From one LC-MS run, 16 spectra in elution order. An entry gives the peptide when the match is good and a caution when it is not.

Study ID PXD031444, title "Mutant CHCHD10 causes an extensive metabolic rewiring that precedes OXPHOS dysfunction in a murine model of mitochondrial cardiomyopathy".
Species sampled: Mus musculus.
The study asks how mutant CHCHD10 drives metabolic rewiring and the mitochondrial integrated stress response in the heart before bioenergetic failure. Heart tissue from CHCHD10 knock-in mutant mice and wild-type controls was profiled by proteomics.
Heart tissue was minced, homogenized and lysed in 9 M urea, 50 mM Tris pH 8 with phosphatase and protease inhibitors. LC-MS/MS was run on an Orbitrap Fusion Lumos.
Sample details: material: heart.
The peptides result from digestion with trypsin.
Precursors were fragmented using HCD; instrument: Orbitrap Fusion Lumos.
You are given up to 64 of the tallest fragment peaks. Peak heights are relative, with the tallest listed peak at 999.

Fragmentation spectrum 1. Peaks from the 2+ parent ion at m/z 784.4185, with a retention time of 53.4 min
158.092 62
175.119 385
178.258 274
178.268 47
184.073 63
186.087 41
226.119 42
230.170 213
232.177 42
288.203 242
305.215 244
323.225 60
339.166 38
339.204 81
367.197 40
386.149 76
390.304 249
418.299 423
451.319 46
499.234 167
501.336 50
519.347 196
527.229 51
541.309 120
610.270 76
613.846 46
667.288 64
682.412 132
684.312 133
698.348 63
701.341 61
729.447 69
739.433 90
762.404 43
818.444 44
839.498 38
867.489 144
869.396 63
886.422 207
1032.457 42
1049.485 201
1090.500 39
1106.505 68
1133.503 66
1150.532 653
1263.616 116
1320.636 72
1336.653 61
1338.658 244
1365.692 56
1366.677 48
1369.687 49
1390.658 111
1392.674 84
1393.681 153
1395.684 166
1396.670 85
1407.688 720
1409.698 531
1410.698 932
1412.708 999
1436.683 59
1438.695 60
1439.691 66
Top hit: (+304.21)-ITYGQC(+57.02)GD(-18.01)VLR (confidence 85%)
Labelled peaks: 158.092 (y1-NH3), 175.119 (y1), 288.203 (y2), 305.215 (whole tag), 367.197 (int. GD(-18.01)VL), 390.304 (a1), 418.299 (b1), 501.336 (b2-H2O), 519.347 (b2), 541.309 (y5), 682.412 (b3), 684.312 (y6-NH3), 701.341 (y6), 739.433 (b4), 839.498 (a5), 867.489 (b5), 869.396 (y8-NH3), 886.422 (y8), 1032.457 (y9-NH3), 1049.485 (y9), 1133.503 (y10-NH3), 1150.532 (y10)

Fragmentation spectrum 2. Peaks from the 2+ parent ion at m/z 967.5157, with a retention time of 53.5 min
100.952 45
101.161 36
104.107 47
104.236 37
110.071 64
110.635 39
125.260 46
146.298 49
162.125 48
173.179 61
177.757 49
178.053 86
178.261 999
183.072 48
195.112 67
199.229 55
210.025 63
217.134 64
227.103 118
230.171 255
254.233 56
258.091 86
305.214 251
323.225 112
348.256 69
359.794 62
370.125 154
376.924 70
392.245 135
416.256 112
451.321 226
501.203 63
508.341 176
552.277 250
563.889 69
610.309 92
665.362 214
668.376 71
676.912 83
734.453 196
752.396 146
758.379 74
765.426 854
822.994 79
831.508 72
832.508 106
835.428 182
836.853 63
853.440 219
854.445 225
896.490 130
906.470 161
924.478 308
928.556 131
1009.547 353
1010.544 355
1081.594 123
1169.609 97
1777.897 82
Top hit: (+304.21)-SC(+57.02)ISTAPFPC(+57.02)GK(+304.21) selected as M+1 (confidence 99%)
Labelled peaks: 305.214 (whole tag), 392.245 (b1), 451.321 (y1), 508.341 (y2), 552.277 (b2), 665.362 (b3), 668.376 (y3), 752.396 (b4), 765.426 (y4), 835.428 (b5-H2O), 853.440 (b5), 854.445 (b5 isotope), 896.490 (a6), 906.470 (b6-H2O), 924.478 (b6), 1009.547 (y6), 1010.544 (y6 isotope)

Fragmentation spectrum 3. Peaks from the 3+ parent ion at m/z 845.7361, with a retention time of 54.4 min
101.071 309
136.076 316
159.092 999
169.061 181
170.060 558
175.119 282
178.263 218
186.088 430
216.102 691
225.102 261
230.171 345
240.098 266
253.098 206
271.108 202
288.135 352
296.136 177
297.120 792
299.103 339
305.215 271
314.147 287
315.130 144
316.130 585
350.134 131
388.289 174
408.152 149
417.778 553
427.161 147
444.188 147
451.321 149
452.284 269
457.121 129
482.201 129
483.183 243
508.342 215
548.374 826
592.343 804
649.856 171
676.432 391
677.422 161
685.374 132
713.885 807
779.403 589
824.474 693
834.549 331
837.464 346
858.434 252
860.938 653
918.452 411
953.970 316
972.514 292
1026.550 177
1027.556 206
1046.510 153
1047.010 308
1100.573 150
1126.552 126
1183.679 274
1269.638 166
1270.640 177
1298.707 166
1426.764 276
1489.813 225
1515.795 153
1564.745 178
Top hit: WEQGQADYMGADSFDNIK(+304.21)R (confidence 99%)
Labelled peaks: 101.071 (Imm-Q), 136.076 (Imm-Y), 159.092 (Imm-W), 175.119 (y1), 186.088 (int. QG), 288.135 (a2), 297.120 (int. EQG-H2O), 305.215 (whole tag), 314.147 (int. QGQ), 315.130 (int. EQG), 316.130 (b2), 350.134 (int. ADY), 417.778 (y4++), 427.161 (b3-NH3), 444.188 (b3), 592.343 (y7++), 649.856 (y8++), 685.374 (y9++), 713.885 (y10++), 779.403 (y11++), 834.549 (y4), 860.938 (y12++), 918.452 (y13++), 953.970 (y14++), 1046.510 (y16++), 1047.010 (y16++ isotope), 1183.679 (y7), 1298.707 (y8), 1426.764 (y10)

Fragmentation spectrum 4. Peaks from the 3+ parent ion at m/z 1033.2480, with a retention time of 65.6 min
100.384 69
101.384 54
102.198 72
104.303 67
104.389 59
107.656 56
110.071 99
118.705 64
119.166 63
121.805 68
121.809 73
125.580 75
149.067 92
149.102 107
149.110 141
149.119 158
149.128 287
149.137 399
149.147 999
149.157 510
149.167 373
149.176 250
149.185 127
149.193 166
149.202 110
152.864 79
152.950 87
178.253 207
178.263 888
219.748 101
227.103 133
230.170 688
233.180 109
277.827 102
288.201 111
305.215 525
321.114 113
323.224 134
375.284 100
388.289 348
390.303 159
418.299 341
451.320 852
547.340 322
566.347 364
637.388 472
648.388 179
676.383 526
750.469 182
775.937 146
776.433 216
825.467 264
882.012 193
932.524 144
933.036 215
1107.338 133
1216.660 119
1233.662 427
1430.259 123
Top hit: (+304.21)-LEEPEESK(+304.21)VLTPEEQLADK(+304.21) selected as M+1 (confidence 99%)
Labelled peaks: 305.215 (whole tag), 390.303 (a1), 418.299 (b1), 451.320 (y1), 547.340 (b2), 566.347 (y2), 637.388 (y3), 648.388 (a3), 676.383 (b3), 750.469 (y4), 775.937 (b8++), 776.433 (b8++ isotope), 825.467 (b9++), 882.012 (b10++), 932.524 (b11++), 1233.662 (y8)

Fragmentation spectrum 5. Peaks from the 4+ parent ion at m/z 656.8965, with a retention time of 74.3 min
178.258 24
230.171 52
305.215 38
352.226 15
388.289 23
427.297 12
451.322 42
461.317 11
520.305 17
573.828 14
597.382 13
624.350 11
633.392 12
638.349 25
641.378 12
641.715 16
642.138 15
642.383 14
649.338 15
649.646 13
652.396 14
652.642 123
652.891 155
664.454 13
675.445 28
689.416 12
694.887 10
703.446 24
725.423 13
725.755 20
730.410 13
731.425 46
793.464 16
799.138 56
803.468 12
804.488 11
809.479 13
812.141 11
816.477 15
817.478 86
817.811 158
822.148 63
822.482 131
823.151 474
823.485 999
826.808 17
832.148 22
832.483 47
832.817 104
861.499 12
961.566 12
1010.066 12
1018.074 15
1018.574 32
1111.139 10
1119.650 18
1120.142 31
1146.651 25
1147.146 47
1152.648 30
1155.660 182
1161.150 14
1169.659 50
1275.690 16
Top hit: unknown

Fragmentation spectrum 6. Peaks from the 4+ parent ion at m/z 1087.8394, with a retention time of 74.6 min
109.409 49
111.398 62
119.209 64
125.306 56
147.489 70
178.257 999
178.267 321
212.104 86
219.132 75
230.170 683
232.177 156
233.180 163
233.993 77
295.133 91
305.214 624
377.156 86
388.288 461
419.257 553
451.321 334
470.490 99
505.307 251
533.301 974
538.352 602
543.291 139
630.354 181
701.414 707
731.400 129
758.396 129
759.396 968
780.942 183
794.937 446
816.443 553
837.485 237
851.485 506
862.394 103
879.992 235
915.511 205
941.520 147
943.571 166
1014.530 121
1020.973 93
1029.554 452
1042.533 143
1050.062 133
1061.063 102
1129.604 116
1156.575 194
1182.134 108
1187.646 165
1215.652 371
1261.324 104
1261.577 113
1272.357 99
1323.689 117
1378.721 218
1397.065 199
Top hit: (+304.21)-NNPEPWNK(+304.21)LGPNEQYK(+304.21)FYSVNVDYSK(+304.21) selected as M+1 (confidence 99%)
Labelled peaks: 212.104 (int. NP), 305.214 (whole tag), 419.257 (b1), 451.321 (y1), 505.307 (a2), 533.301 (b2), 538.352 (y2), 630.354 (b3), 701.414 (y3), 731.400 (a4), 759.396 (b4), 794.937 (b8++), 816.443 (y4), 851.485 (b9++), 879.992 (b10++), 915.511 (y5), 941.520 (b16+++), 943.571 (int. PWNK(+304.21)L), 1014.530 (a6), 1029.554 (y6), 1042.533 (b6), 1050.062 (b13++), 1156.575 (b7), 1215.652 (y8), 1272.357 (y24+++), 1323.689 (y17++), 1378.721 (y9)

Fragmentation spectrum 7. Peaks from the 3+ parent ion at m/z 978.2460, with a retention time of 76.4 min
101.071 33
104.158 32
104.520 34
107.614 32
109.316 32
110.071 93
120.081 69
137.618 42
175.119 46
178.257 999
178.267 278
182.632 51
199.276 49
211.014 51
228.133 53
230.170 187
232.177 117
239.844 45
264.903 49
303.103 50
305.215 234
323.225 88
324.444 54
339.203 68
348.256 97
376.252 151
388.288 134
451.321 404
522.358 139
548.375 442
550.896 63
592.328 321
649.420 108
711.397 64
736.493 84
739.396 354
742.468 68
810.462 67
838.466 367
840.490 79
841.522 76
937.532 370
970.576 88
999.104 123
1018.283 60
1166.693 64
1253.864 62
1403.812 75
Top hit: (+304.21)-ATDFVVPGPGK(+304.21)VEITYTPK(+304.21) selected as M+1 (confidence 90%)
Labelled peaks: 120.081 (Imm-F), 305.215 (whole tag), 348.256 (a1), 376.252 (b1), 451.321 (y1), 548.375 (y2), 592.328 (b3), 649.420 (y3), 711.397 (a4), 739.396 (b4), 838.466 (b5), 937.532 (b6)

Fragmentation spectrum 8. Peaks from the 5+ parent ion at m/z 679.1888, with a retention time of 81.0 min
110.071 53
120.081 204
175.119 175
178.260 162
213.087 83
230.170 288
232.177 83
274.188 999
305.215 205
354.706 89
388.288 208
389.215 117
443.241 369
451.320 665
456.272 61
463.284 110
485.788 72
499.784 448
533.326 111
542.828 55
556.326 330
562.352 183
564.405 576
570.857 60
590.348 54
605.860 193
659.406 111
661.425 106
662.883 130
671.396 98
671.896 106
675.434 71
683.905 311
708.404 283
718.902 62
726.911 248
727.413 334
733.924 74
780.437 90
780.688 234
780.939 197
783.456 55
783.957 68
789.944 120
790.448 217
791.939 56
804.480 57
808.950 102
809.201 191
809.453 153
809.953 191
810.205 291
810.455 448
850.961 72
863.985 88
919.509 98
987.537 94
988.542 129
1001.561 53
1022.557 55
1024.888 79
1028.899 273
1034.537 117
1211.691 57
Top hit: (+304.21)-IDTHNIIVNQLVFPDPEK(+304.21)PC(+57.02)K(+304.21) selected as M+2 (confidence 99%)
Labelled peaks: 110.071 (Imm-H), 120.081 (Imm-F), 305.215 (whole tag), 354.706 (y3++), 443.241 (b5++), 451.320 (y1), 456.272 (y6+++), 499.784 (b6++), 533.326 (b2), 556.326 (b7++), 570.857 (y4++), 605.860 (b8++), 659.406 (int. PEK(+304.21)), 662.883 (b9++), 683.905 (y6++), 708.404 (y3), 726.911 (b10++), 727.413 (y13+++), 780.939 (y8-H2O++), 783.456 (b11++), 783.957 (b11++ isotope), 789.944 (y8++), 790.448 (y8++ isotope)

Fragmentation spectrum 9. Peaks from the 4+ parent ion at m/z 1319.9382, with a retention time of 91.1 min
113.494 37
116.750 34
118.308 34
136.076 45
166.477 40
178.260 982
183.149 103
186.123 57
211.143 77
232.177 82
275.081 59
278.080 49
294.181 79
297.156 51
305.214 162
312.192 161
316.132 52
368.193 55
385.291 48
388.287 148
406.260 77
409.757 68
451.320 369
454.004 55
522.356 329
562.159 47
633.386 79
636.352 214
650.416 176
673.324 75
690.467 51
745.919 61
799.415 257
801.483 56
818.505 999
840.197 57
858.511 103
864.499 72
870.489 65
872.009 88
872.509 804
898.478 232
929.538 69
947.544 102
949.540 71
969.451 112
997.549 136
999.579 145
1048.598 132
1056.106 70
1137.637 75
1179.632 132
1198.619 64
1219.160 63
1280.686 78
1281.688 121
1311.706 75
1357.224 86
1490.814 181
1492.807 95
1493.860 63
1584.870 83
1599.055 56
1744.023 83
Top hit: (+304.21)-TTEYVVSNLK(+304.21)PGVNYYFQVSAVNC(+57.02)AGQGEPITMTEPAQAK(+304.21) selected as M+2 (confidence 40%) or (+304.21)-TTEYVVSNLK(+304.21)PGVNYYFQ(+0.98)VSAVNC(+57.02)AGQGEPITMTEPAQAK(+304.21) selected as M+1 (confidence 30%) or (+304.21)-TTEYVVSNLK(+304.21)PGVNYYFQVSAVN(+0.98)C(+57.02)AGQGEPITMTEPAQAK(+304.21) selected as M+1 (confidence 20%) or (+304.21)-TTEYVVSNLK(+304.21)PGVNYYFQVSAVNC(+57.02)AGQ(+0.98)GEPITMTEPAQAK(+304.21) selected as M+1 (confidence 5%)
The 1 Da shift has two readings: isotope or deamidation.
Labelled peaks (top candidate): 136.076 (Imm-Y), 183.149 (int. PI-CO), 211.143 (int. PI), 275.081 (int. NC(+57.02)), 294.181 (int. PIT-H2O), 297.156 (int. PAQ), 305.214 (whole tag), 312.192 (int. PIT), 368.193 (int. PGVN), 406.260 (b1), 409.757 (y5++), 451.320 (y1), 522.356 (y2), 633.386 (y3-NH3), 636.352 (b3), 650.416 (y3), 673.324 (int. PITMTE), 745.919 (y11++), 799.415 (b4), 801.483 (y5-NH3), 818.505 (y5), 870.489 (a5), 872.509 (b10++), 898.478 (b5), 929.538 (y6-H2O), 947.544 (y6), 949.540 (b12++), 997.549 (b6), 1048.598 (y7), 1056.106 (b14++), 1137.637 (b15++), 1179.632 (y8), 1198.619 (b8), 1219.160 (b16++), 1280.686 (y9), 1281.688 (y9 isotope), 1311.706 (b9), 1490.814 (y11), 1744.023 (b10)

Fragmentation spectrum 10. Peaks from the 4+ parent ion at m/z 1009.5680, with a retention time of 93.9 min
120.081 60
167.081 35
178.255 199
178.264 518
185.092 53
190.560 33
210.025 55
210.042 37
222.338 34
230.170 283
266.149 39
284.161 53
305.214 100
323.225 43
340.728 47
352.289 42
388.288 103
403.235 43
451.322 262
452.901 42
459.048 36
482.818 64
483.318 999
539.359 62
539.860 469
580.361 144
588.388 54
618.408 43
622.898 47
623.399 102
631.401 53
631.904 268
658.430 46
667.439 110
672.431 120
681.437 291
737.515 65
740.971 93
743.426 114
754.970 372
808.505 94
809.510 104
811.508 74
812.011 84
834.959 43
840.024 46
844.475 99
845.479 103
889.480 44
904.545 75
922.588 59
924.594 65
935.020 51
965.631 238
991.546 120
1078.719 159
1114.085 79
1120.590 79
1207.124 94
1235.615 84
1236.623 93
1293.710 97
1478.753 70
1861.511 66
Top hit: (+304.21)-K(+304.21)IDIPSVFIGESSANSLK(+304.21)DEFTYEK(+304.21) selected as M+1 (confidence 98%)
Labelled peaks: 120.081 (Imm-F), 167.081 (int. PS-H2O), 185.092 (int. PS), 266.149 (int. PSV-H2O), 284.161 (int. PSV), 305.214 (whole tag), 451.322 (y1), 483.318 (b3++), 539.860 (b4++), 580.361 (y2), 588.388 (b5++), 622.898 (b6-H2O++), 623.399 (b6-NH3++), 631.904 (b6++), 672.431 (b7-H2O++), 681.437 (b7++), 737.515 (b1), 743.426 (y3), 754.970 (b8++), 811.508 (b9++), 812.011 (b9++ isotope), 840.024 (b10++), 844.475 (y4), 845.479 (y4 isotope), 904.545 (b11++), 965.631 (b3), 991.546 (y5), 1078.719 (b4), 1114.085 (y14++), 1120.590 (y6), 1207.124 (y16++), 1235.615 (y7), 1236.623 (y7 isotope)

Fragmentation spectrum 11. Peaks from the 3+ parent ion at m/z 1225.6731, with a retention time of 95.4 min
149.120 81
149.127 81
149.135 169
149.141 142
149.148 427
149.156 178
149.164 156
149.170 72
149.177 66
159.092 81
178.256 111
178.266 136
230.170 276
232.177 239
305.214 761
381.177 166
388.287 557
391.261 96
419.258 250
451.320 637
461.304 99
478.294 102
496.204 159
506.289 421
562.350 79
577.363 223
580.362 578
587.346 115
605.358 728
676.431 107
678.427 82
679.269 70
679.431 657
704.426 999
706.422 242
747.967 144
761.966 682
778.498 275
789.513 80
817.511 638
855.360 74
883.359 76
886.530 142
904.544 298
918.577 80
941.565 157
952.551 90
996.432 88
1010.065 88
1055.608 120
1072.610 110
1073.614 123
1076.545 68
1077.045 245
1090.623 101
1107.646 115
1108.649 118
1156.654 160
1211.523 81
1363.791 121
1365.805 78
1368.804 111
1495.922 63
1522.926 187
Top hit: (+304.21)-NSVVISWK(+304.21)PPADDGGSWITNYVVEK(+304.21) selected as M+1 (confidence 99%)
Labelled peaks: 159.092 (Imm-W), 305.214 (whole tag), 381.177 (int. PPAD), 391.261 (a1), 419.258 (b1), 451.320 (y1), 478.294 (a2), 496.204 (int. PPADD), 506.289 (b2), 562.350 (y2-H2O), 577.363 (a3), 580.362 (y2), 587.346 (b3-H2O), 605.358 (b3), 676.431 (a4), 679.431 (y3), 704.426 (b4), 706.422 (int. SWK(+304.21)), 761.966 (b8++), 778.498 (y4), 789.513 (a5), 817.511 (b5), 886.530 (b6-H2O), 904.544 (b6), 941.565 (y5), 1055.608 (y6), 1072.610 (b7-H2O), 1073.614 (b7-H2O isotope), 1076.545 (y17++), 1077.045 (y17++ isotope), 1090.623 (b7), 1156.654 (y7), 1522.926 (b8)

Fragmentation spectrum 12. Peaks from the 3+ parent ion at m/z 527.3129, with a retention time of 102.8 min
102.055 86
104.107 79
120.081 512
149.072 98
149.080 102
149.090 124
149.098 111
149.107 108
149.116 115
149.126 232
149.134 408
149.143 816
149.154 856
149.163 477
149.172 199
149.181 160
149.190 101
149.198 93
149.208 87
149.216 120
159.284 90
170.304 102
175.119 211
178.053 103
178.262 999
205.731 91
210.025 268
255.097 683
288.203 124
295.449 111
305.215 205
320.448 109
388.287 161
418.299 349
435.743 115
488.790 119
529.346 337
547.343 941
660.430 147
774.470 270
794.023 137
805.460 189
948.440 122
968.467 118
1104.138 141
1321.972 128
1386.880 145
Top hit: (+304.21)-LEINFEQLLR selected as M+1 (confidence 99%)
Labelled peaks: 102.055 (Imm-E), 120.081 (Imm-F), 175.119 (y1), 288.203 (y2), 305.215 (whole tag), 418.299 (b1), 529.346 (y4), 547.343 (b2), 660.430 (b3), 774.470 (b4), 805.460 (y6)

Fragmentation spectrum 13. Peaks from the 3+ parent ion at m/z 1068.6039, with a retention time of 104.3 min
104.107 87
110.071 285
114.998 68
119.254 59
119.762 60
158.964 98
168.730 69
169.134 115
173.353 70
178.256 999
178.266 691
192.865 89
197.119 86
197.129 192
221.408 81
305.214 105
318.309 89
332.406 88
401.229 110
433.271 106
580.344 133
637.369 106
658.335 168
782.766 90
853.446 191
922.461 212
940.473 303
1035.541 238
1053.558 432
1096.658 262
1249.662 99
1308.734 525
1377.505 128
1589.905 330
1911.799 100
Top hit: (+304.21)-QFGESSIPVVQHPALPDVLLIPMTGPR selected as M+1 (confidence 90%)
Labelled peaks: 110.071 (Imm-H), 169.134 (int. PV-CO), 197.129 (int. PV), 305.214 (whole tag), 433.271 (b1), 580.344 (b2), 637.369 (b3), 658.335 (y6), 853.446 (b5), 922.461 (b6-H2O), 940.473 (b6), 1035.541 (b7-H2O), 1053.558 (b7), 1096.658 (y10), 1249.662 (b9), 1308.734 (y12), 1589.905 (y15)

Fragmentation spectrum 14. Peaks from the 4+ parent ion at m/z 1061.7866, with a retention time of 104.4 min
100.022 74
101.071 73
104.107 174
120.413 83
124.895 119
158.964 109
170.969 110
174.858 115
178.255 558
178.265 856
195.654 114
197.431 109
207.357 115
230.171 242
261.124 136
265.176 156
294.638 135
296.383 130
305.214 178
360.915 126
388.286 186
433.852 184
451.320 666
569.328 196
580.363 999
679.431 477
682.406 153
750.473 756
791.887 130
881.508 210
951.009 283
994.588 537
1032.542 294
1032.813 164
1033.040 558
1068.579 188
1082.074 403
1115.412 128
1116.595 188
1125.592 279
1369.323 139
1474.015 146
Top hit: (+304.21)-TYLQALPYFDRLDYVSMM(+15.99)C(+57.02)NEQAYSIAVEK(+304.21) selected as M+1 (confidence 50%) or (+304.21)-TYLQALPYFDRLDYVSM(+15.99)MC(+57.02)NEQAYSIAVEK(+304.21) selected as M+1 (confidence 35%)
Positional isomers that this scan does not fully resolve.
Labelled peaks (top candidate): 101.071 (Imm-Q), 261.124 (int. PY), 305.214 (whole tag), 451.320 (y1), 569.328 (b2), 580.363 (y2), 679.431 (y3), 682.406 (b3), 750.473 (y4), 881.508 (b5), 951.009 (b13++), 994.588 (b6), 1032.542 (b14++), 1033.040 (b14++ isotope), 1082.074 (b15++), 1116.595 (b16-H2O++), 1125.592 (b16++)

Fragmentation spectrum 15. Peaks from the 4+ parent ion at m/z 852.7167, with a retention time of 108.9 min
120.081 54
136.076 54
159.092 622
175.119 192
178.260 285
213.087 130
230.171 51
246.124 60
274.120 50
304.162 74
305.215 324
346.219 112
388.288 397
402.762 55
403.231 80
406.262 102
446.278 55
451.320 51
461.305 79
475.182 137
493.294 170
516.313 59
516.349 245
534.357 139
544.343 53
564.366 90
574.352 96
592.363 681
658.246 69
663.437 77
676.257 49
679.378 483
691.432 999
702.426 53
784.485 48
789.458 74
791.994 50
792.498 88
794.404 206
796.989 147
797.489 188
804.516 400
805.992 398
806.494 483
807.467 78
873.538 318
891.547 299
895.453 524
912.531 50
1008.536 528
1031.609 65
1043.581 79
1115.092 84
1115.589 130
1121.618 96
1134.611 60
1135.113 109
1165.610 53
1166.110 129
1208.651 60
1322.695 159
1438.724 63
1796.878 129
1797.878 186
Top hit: (+304.21)-TSVVLSWTK(+304.21)PDFDGGSIITDYLVER selected as M+1 (confidence 99%)
Labelled peaks: 120.081 (Imm-F), 136.076 (Imm-Y), 159.092 (Imm-W), 175.119 (y1), 213.087 (int. PD), 246.124 (int. SW-CO), 274.120 (int. SW), 304.162 (y2), 305.215 (whole tag), 403.231 (y3), 406.262 (b1), 475.182 (int. PDFD), 493.294 (b2), 516.313 (y4), 516.349 (int. TK(+304.21)-H2O), 534.357 (int. TK(+304.21)), 564.366 (a3), 574.352 (b3-H2O), 592.363 (b3), 663.437 (a4), 679.378 (y5), 691.432 (b4), 794.404 (y6), 796.989 (b9-H2O++), 797.489 (b9-H2O++ isotope), 804.516 (b5), 805.992 (b9++), 806.494 (b9++ isotope), 807.467 (int. SWTK(+304.21)), 873.538 (b6-H2O), 891.547 (b6), 895.453 (y7), 1008.536 (y8), 1115.092 (y17++), 1115.589 (y17++ isotope), 1121.618 (y9), 1134.611 (b16-H2O++), 1135.113 (b16-NH3++), 1165.610 (y18++), 1166.110 (y18++ isotope), 1208.651 (y10), 1322.695 (y12), 1796.878 (y16), 1797.878 (y16 isotope)

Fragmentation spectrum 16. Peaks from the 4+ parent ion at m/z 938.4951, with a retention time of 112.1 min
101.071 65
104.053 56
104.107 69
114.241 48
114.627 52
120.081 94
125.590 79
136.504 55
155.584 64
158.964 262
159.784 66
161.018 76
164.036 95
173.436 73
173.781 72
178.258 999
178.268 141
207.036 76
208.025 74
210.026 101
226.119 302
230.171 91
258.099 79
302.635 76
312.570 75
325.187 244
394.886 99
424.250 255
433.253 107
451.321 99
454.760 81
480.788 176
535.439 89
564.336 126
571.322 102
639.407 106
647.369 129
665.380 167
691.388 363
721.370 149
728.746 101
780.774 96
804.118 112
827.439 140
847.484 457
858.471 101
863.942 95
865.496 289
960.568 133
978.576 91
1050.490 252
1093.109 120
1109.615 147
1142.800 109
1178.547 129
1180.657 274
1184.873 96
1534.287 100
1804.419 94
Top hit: (+304.21)-TSATLSIMAPQVVFQQPLQNLQAEEGSMASLR selected as M+1 (confidence 80%)
Labelled peaks: 101.071 (Imm-Q), 104.053 (Imm-M), 120.081 (Imm-F), 325.187 (int. PQV), 564.336 (b3), 571.322 (int. PQVVF), 647.369 (b4-H2O), 665.380 (b4), 721.370 (y7), 847.484 (b6-H2O), 865.496 (b6), 960.568 (b7-H2O), 978.576 (b7), 1050.490 (y10), 1109.615 (b8), 1178.547 (y11), 1180.657 (b9), 1534.287 (y28-H2O++)